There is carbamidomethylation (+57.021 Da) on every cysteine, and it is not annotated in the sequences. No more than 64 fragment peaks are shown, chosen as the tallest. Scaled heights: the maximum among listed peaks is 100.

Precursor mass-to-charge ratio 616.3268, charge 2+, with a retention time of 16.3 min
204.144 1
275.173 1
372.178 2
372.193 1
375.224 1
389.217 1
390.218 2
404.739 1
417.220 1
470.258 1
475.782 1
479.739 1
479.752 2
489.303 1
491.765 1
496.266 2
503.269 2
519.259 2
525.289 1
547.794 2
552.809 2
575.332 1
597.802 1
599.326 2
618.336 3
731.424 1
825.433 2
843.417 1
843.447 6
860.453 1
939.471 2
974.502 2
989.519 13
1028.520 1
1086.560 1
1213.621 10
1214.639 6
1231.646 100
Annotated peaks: 275.173 [y3 +AGK]; 389.217 [y4 +N]; 989.519 [y9]; 843.447 [b7]; 1028.520 [b9 +NA]; 372.193 [b3-H2O]; 599.326 [b5-H2O]; 825.433 [b7-H2O]; 939.471 [b8-H2O]; 1231.646 [prec]
Best match: EIFARPENAGK
Match probability: 0.90
Lower-ranked matches: none found
Modified residues: none
Molecular formula: C54H86N16O17
Precursor error: +2.7 ppm
Intensity explained: 71%
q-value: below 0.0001
Protein: Citrate lyase beta chain (BruAb2_0351, Q579A2)
Species: Brucella abortus

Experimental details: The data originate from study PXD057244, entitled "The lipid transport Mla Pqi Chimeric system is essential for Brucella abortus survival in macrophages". Sample organism: Brucella abortus. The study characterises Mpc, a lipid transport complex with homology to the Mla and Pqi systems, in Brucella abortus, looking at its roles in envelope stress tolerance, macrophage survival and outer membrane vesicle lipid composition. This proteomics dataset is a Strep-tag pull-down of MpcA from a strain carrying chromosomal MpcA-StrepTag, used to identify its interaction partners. Experimental condition: material: cell lysate; extract: Strep-tag affinity pull-down of MpcA (MagStrep XT beads). Cleavage enzyme: trypsin. Measurements were performed with timsTOF Pro as the instrument.